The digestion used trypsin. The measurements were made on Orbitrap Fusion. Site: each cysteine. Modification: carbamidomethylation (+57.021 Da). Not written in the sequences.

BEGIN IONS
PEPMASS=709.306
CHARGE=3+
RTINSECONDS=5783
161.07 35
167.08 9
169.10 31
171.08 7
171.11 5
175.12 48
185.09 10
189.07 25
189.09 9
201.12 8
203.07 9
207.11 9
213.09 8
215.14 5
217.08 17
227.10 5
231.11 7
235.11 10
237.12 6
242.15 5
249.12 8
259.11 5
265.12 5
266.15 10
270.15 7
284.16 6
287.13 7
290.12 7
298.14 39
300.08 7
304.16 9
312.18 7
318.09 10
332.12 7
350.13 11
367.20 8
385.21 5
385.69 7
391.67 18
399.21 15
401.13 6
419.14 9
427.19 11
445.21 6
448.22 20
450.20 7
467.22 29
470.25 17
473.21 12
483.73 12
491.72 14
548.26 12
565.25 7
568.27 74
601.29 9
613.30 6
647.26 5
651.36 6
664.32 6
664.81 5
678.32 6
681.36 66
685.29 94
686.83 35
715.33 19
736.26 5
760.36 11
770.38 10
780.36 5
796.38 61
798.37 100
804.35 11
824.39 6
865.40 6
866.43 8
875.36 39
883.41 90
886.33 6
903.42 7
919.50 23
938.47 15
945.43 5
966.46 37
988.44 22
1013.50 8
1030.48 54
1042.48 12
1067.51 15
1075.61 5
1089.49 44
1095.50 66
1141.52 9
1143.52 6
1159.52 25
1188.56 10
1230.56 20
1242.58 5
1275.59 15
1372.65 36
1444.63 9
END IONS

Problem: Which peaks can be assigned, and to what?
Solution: 161.07 = a2; 175.12 = y1; 189.07 = b2; 266.15 = internal PSV-H2O; 284.16 = internal PSV; 290.12 = b3; 300.08 = internal DSD-H2O; 312.18 = y2; 318.09 = internal DSD; 332.12 = internal SDF-H2O; 350.13 = internal SDF; 385.21 = internal PSVT; 399.21 = y3; 419.14 = internal TDSD; 470.25 = y4; 601.29 = y5; 686.83 = y12++; 715.33 = y6; 736.26 = b7-H2O; 760.36 = y13++; 875.36 = y7; 988.44 = y8; 1089.49 = y9; 1188.56 = y10; 1275.59 = y11; 1372.65 = y12

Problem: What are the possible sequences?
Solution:
1. GMTDSDFPSVTLCNMASHR | 99%
Probably mixed in: GGSDRPDLPAEFSDITYER/3 at m/z 709.00, with 304.16 = y2; 467.22 = y3; 473.21 = b5; 568.27 = y4; 681.36 = y5; 685.29 = b7; 796.38 = y6; 798.37 = b8; 883.41 = y7; 966.46 = b10; 1030.48 = y8; 1095.50 = b11; 1159.52 = y9; 1230.56 = y10; 1242.58 = b12; 1444.63 = b14